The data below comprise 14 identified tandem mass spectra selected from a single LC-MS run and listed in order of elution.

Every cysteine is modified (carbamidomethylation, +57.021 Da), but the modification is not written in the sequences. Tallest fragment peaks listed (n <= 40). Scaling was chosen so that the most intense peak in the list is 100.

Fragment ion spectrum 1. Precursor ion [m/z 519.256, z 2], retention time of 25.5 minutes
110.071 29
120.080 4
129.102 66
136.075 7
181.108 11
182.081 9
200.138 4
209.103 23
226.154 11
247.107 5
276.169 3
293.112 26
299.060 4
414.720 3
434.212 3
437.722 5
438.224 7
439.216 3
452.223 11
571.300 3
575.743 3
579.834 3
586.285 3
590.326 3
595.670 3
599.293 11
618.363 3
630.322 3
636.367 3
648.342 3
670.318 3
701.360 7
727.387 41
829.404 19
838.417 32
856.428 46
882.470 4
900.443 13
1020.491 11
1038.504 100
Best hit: HAKDFKEY (confidence 0.99)
Intensity explained: 55%; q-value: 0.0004; Residues whose order the peaks leave open: K3-D4
Ions assigned:
immonium H 110.071
immonium F 120.080
immonium Y 136.075
a2+ 181.108
y1+ 182.081
internal AK 200.138
b2+ 209.103
internal FK 276.169
y2-H2O+ 293.112
b4-H2O+ 434.212
y3+ 439.216
b4+ 452.223
a5+ 571.300
y4+ 586.285
b5+ 599.293
b6+ 727.387
y6+ 829.404
b7-H2O+ 838.417
b7+ 856.428
y7+ 900.443

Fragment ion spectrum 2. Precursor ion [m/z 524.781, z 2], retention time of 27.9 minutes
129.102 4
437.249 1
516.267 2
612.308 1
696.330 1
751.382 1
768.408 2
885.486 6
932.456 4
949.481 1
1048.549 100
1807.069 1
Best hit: VPRSGDRVY (confidence 0.90)
Intensity explained: 91%; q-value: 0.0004; Residues whose order the peaks leave open: P2-R3, S4-D6, V8-Y9
Ions assigned:
y3+ 437.249
prec-NH3++ 516.267
b6+ 612.308
y6+ 696.330
b7-NH3+ 751.382
b7+ 768.408
y8-NH3+ 932.456
y8+ 949.481
prec+ 1048.549

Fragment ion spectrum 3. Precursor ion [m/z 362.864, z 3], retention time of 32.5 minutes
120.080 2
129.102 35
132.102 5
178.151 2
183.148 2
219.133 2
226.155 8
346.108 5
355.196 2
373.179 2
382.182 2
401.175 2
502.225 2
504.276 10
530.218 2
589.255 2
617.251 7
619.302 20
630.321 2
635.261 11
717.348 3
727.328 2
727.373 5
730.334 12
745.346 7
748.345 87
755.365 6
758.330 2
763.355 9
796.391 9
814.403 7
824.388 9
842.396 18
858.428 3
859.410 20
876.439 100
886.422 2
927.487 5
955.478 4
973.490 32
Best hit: LPKEDRESL (confidence 0.99)
Intensity explained: 69%; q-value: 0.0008; Residues whose order the peaks leave open: R6-E7
Ions assigned:
y1+ 132.102
a2+ 183.148
y2+ 219.133
internal PK 226.155
internal PKE 355.196
internal RES 373.179
internal EDR 401.175
y4+ 504.276
internal EDRE 530.218
y5+ 619.302
y6-H2O+ 730.334
y6+ 748.345
internal PKEDRE 755.365
y7-H2O+ 858.428
y7-NH3+ 859.410
y7+ 876.439
a8+ 927.487
b8+ 955.478
y8+ 973.490

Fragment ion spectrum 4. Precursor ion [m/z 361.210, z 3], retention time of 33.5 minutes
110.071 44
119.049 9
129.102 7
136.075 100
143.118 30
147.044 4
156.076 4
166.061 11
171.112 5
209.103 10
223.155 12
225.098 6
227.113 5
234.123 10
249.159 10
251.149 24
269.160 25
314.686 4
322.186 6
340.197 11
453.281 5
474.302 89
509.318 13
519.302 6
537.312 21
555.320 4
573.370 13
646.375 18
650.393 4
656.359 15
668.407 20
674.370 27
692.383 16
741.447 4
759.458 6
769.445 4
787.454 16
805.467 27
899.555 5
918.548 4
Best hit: YLHSKLAHI (confidence 0.99)
Intensity explained: 48%; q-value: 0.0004; Residues whose order the peaks leave open: S4-K5, H8-I9
Ions assigned:
immonium H 110.071
immonium Y 136.075
internal AH 209.103
internal HS 225.098
a2+ 249.159
y2-H2O+ 251.149
y2+ 269.160
y3-H2O+ 322.186
y3+ 340.197
y4+ 453.281
y6-H2O+ 650.393
y6+ 668.407
y7-H2O+ 787.454
y7+ 805.467
y8+ 918.548

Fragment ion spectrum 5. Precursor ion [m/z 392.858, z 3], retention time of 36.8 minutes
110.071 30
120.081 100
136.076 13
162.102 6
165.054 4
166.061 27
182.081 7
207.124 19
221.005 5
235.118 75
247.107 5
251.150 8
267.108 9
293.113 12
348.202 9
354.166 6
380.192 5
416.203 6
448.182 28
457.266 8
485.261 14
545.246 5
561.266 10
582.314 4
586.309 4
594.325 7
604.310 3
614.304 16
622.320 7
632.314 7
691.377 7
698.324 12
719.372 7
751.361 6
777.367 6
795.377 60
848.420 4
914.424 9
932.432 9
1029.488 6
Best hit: FPHPHIHEY (confidence 0.99)
Intensity explained: 80%; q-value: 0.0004; Residues whose order the peaks leave open: H7-E8
Ions assigned:
immonium H 110.071
immonium F 120.081
immonium Y 136.076
y1+ 182.081
internal PH-CO 207.124
internal PH 235.118
internal HI 251.150
internal HE 267.108
y2-H2O+ 293.113
internal PHI 348.202
internal IHE 380.192
y3+ 448.182
internal HPHI 485.261
y4+ 561.266
internal PHPHI 582.314
internal PHIHE 614.304
y5+ 698.324
internal PHPHIH 719.372
y6-H2O+ 777.367
y6+ 795.377
y7-H2O+ 914.424
y7+ 932.432
y8+ 1029.488

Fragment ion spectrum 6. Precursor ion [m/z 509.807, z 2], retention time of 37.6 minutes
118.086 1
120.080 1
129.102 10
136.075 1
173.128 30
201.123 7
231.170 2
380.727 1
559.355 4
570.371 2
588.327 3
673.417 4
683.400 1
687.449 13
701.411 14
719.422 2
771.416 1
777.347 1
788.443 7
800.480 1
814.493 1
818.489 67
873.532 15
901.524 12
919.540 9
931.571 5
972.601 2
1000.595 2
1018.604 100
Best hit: SIMKRTALV (confidence 0.99)
Intensity explained: 83%; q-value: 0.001; Residues whose order the peaks leave open: R5-A7
Ions assigned:
y1+ 118.086
a2+ 173.128
b2+ 201.123
y2+ 231.170
y5+ 559.355
y6+ 687.449
b7-NH3+ 771.416
b7+ 788.443
y7-H2O+ 800.480
y7+ 818.489
a8+ 873.532
b8+ 901.524
y8+ 931.571
prec+ 1018.604

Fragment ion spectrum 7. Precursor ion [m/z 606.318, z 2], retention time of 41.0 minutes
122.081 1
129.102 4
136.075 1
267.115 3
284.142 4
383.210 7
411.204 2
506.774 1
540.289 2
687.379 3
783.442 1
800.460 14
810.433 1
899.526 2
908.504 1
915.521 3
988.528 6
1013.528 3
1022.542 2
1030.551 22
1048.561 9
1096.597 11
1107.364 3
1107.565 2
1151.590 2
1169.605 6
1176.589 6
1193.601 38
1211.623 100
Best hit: DLRREFGRY (confidence 0.90)
Intensity explained: 54%; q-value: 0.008; Residues whose order the peaks leave open: L2-R8
Ions assigned:
immonium Y 136.075
b8-H2O++ 506.774
y8-NH3++ 540.289
b8-NH3+ 1013.528
b8+ 1030.551
y8+ 1096.597
prec+ 1211.623

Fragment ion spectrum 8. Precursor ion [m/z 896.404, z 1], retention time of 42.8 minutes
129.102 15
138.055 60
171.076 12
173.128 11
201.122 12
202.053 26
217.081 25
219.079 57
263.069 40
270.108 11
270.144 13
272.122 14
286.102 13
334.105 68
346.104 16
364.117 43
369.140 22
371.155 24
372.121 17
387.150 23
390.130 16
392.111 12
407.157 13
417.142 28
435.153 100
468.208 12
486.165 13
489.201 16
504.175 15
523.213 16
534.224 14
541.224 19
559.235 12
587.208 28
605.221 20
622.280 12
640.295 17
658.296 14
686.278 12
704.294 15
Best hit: AM(+15.99)DTSTVGV (confidence 0.90)
Intensity explained: 46%; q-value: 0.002; Residues whose order the peaks leave open: A1-M2, S5-V9
Ions assigned:
b2+ 219.079
b3-CH4SO+ 270.108
b3+ 334.105
internal M(+15.99)DT-H2O 346.104
internal M(+15.99)DT 364.117
b4-CH4SO+ 371.155
a4+ 407.157
b4-H2O+ 417.142
b4+ 435.153
b5-H2O+ 504.175
b6-CH4SO+ 559.235
b6-H2O+ 605.221
b7-H2O+ 704.294

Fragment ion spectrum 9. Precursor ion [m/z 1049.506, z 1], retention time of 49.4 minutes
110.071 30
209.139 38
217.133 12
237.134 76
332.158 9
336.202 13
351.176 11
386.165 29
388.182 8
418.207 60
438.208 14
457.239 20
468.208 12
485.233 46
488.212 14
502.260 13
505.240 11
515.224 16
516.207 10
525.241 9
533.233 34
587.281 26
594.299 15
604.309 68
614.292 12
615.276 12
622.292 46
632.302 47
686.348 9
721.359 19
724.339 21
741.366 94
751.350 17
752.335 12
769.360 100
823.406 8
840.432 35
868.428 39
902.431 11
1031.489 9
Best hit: FPSSNVHVY (confidence 0.99)
Intensity explained: 74%; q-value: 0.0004; Residues whose order the peaks leave open: P2-S3, S4-N5
Ions assigned:
immonium H 110.071
a2+ 217.133
b3+ 332.158
internal VHV 336.202
internal NVH 351.176
internal PSSN 386.165
internal SSNV 388.182
y3+ 418.207
internal SNVH 438.208
internal PSSNV 485.233
a5+ 505.240
b5-H2O+ 515.224
b5-NH3+ 516.207
b5+ 533.233
a6+ 604.309
b6-H2O+ 614.292
b6-NH3+ 615.276
internal PSSNVH 622.292
b6+ 632.302
a7+ 741.366
b7-H2O+ 751.350
b7-NH3+ 752.335
b7+ 769.360
a8+ 840.432
b8+ 868.428
y8+ 902.431
prec-H2O+ 1031.489

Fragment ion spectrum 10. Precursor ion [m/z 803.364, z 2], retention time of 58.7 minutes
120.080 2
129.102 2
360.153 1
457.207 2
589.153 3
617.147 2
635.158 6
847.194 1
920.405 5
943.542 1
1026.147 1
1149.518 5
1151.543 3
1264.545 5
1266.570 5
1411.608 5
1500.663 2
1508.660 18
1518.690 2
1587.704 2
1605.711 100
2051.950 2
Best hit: PPFDTQPRPDDSFS (confidence 0.99)
Intensity explained: 87%; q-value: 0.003; Residues whose order the peaks leave open: T5-Q6, P7-D10, S12-F13
Ions assigned:
immonium F 120.080
internal PFD 360.153
b4+ 457.207
y8+ 920.405
y10+ 1149.518
b10+ 1151.543
y11+ 1264.545
b11+ 1266.570
y12+ 1411.608
b13+ 1500.663
y13+ 1508.660
prec+ 1605.711

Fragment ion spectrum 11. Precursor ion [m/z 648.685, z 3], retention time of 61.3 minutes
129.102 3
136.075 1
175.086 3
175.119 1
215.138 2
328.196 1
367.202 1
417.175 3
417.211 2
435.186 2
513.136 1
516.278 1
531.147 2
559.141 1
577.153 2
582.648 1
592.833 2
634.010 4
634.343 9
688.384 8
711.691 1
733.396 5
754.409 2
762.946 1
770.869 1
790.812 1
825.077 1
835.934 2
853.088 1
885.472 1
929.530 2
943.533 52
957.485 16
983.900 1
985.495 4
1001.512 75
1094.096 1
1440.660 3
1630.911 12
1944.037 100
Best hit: TPDIRRFDPIPAQYVR (confidence 0.90)
Intensity explained: 76%; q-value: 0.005; Residues whose order the peaks leave open: T1-P2, I4-D8, P9-I10, P11-Q13
Ions assigned:
immonium Y 136.075
y1+ 175.119
y6++ 367.202
y14+++ 582.648
y6+ 733.396
b13++ 754.409
b14++ 835.934
b15++ 885.472
y8+ 943.533
b8+ 1001.512
y13+ 1630.911
prec+ 1944.037

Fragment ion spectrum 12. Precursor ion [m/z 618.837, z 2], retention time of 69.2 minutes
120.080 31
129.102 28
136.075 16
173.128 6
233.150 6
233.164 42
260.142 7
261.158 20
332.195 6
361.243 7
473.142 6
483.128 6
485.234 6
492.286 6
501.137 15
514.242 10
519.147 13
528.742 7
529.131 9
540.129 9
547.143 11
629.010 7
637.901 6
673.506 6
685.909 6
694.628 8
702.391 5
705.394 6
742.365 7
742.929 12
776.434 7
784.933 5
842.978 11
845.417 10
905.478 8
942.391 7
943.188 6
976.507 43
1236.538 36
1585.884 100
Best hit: FLAEANVMKTL (confidence 0.99)
Intensity explained: 32%; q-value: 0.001; Residues whose order the peaks leave open: F1-L2, N6-V7, T10-L11
Ions assigned:
immonium F 120.080
y2+ 233.150
a2+ 233.164
b2+ 261.158
b3+ 332.195
y3+ 361.243
y4+ 492.286
y6+ 705.394
y7+ 776.434
y8+ 905.478
y9+ 976.507

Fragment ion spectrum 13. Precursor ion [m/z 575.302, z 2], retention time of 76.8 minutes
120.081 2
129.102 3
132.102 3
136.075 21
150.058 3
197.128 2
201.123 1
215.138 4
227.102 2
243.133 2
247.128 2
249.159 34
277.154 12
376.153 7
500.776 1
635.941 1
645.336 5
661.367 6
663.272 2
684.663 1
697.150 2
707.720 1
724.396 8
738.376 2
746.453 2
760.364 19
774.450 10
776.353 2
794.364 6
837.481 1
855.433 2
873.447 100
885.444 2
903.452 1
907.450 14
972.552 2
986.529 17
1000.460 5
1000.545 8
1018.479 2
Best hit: YLLDRLPEM (confidence 0.99)
Intensity explained: 78%; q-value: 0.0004; Residues whose order the peaks leave open: P7-E8
Ions assigned:
immonium Y 136.075
y1+ 150.058
internal PE 227.102
a2+ 249.159
b2+ 277.154
y3+ 376.153
b8++ 500.776
y5+ 645.336
b5+ 661.367
a6+ 746.453
y6+ 760.364
b6+ 774.450
y7-H2O+ 855.433
y7+ 873.447
a8+ 972.552
y8+ 986.529
b8+ 1000.545

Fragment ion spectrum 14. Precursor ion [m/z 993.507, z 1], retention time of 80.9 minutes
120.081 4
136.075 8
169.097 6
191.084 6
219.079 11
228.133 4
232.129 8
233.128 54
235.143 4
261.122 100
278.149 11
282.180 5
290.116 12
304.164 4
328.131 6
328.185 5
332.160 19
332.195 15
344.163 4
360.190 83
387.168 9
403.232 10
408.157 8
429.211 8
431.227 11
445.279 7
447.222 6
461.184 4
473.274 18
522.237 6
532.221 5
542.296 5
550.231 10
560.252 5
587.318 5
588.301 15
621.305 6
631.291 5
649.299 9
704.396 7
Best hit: SMAPYVLNV (confidence 0.99)
Intensity explained: 19%; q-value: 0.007; Residues whose order the peaks leave open: S1-M2, N8-V9
Ions assigned:
immonium Y 136.075
a2+ 191.084
b2+ 219.079
y2+ 232.129
b3+ 290.116
b4+ 387.168
a5+ 522.237
b5-H2O+ 532.221
b5+ 550.231
a6+ 621.305
b6-H2O+ 631.291
b6+ 649.299
y6+ 704.396

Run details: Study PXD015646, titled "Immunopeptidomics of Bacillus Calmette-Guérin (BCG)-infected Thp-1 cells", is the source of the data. The study looks for mycobacterial peptides presented by HLA molecules on THP-1 macrophages infected with BCG, to find new tuberculosis vaccine antigens. HLA class I (W6/32) peptides were eluted from infected cells under several conditions (live or heat-killed BCG, with or without IFN-gamma plus anti-IL10, harvested at 1 or 7 days). Each sample was split into two HPLC fraction pools. Data were acquired on peptides that had not been treated with a protease. For these measurements the instrument was Orbitrap Fusion Lumos.